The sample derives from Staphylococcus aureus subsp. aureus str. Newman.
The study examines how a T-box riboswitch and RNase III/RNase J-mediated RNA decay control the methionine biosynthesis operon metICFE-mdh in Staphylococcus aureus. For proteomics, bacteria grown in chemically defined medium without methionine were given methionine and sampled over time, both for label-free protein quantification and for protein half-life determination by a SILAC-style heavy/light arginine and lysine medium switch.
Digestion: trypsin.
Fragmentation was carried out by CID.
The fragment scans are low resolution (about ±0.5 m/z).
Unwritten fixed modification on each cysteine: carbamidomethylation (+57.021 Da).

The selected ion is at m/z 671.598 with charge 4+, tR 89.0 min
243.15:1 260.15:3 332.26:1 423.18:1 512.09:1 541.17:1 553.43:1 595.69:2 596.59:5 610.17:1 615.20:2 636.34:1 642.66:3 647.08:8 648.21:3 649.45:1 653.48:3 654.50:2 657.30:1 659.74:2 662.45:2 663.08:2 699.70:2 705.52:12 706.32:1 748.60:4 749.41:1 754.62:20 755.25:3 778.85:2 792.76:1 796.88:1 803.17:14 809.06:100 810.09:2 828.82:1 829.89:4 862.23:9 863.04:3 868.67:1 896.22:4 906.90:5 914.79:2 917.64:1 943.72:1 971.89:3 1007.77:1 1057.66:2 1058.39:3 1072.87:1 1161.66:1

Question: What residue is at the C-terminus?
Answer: It is arginine (R).

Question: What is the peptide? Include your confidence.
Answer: VCYFTANGITHIDYK[Label:13C(6)15N(2)]DTELLK[Label:13C(6)15N(2)]R[Label:13C(6)15N(4)]
Confidence in the match: high, 99%

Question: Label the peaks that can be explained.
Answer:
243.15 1 none
260.15 3 b2
332.26 1 none
423.18 1 none
512.09 1 none
541.17 1 none
553.43 1 none
595.69 2 none
596.59 5 y9++
610.17 1 none
615.20 2 none
636.34 1 none
642.66 3 none
647.08 8 none
648.21 3 none
649.45 1 none
653.48 3 none
654.50 2 none
657.30 1 none
659.74 2 none
662.45 2 none
663.08 2 none
699.70 2 none
705.52 12 y18+++
706.32 1 none
748.60 4 none
749.41 1 none
754.62 20 y19+++
755.25 3 none
778.85 2 none
792.76 1 none
796.88 1 none
803.17 14 y20-H2O+++ or y20-NH3+++
809.06 100 y20+++
810.09 2 none
828.82 1 none
829.89 4 none
862.23 9 y21+++
863.04 3 none
868.67 1 none
896.22 4 none
906.90 5 none
914.79 2 y15++
917.64 1 none
943.72 1 none
971.89 3 y16++
1007.77 1 none
1057.66 2 y18++
1058.39 3 none
1072.87 1 none
1161.66 1 none

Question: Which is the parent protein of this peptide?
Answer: Small ribosomal subunit protein bS18 (rpsR, A6QE49), residues 15 to 36.

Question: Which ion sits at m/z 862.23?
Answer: What appears at m/z 862.23 is y21+++, namely the last 21 residues (CYFTANGITHIDYKDTELLKR), charge 3+.

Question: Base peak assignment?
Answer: The ion at m/z 809.06 is y20+++, corresponding to the last 20 residues (YFTANGITHIDYKDTELLKR), charge 3+.